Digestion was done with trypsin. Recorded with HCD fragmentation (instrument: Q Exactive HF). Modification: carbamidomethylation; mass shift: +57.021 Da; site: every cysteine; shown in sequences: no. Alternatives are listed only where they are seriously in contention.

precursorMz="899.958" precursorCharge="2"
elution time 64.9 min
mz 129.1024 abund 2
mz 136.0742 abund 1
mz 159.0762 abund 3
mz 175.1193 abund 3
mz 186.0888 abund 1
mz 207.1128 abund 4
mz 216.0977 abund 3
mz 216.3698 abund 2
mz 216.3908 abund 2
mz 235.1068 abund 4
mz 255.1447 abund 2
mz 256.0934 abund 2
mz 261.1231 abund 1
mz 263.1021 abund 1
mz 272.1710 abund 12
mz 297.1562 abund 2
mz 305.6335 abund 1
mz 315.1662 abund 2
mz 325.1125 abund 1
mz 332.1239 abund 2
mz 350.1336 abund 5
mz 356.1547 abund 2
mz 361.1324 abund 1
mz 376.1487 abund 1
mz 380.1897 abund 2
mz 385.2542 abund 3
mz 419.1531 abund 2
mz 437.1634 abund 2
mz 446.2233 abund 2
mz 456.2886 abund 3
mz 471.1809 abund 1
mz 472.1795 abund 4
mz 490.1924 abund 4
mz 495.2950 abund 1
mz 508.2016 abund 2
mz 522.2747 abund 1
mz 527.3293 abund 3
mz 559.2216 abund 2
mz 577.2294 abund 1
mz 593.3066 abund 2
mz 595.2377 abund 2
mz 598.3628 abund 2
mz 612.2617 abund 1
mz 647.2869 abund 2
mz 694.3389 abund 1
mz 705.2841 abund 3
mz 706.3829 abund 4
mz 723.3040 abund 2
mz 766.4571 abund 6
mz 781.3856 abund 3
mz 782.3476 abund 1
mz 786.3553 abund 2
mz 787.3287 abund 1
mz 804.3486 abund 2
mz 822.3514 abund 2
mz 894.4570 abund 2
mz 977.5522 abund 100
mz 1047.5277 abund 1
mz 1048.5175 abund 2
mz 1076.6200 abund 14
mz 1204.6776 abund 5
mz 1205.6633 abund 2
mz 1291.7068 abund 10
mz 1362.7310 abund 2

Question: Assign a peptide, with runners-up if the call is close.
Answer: SFDSASQVPNPAAAAIPR [0.99]

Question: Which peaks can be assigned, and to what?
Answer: 175.12 = y1 +R, 272.17 = y2 +P, 385.25 = y3 +I, 456.29 = y4 +A, 527.33 = y5 +A, 598.36 = y6 +A, 766.46 = y8 +PA, 977.55 = y10 +PN, 1076.62 = y11 +V, 1204.68 = y12 +Q, 1291.71 = y13 +S, 1362.73 = y14 +A, 235.11 = b2 +SF, 350.13 = b3 +D, 437.16 = b4 +S, 508.20 = b5 +A, 595.24 = b6 +S, 723.30 = b7 +Q, 822.35 = b8 +V, 255.14 = y2-NH3, 332.12 = b3-H2O, 419.15 = b4-H2O, 490.19 = b5-H2O, 577.23 = b6-H2O, 705.28 = b7-H2O, 804.35 = b8-H2O, 207.11 = a2, 159.08 = int(SA), 216.10 = int(SQ), 263.10 = int(FD), 297.16 = int(SQV-H2O), 315.17 = int(SQV), 361.13 = int(DSAS), 380.19 = int(PNPA), 495.30 = int(PAAAAI)

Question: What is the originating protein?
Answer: Cytospin-A (SPECC1L, Q69YQ0), residues 847 to 864.

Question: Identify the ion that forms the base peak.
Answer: m/z 977.5522, ion y10, the last 10 residues (PNPAAAAIPR), charge 1+.

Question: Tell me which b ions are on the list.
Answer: b2, b3, b4, b5, b6, b7 and b8.

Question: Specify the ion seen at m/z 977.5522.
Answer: That peak, m/z 977.5522, is y10: the last 10 residues (PNPAAAAIPR), charge 1+.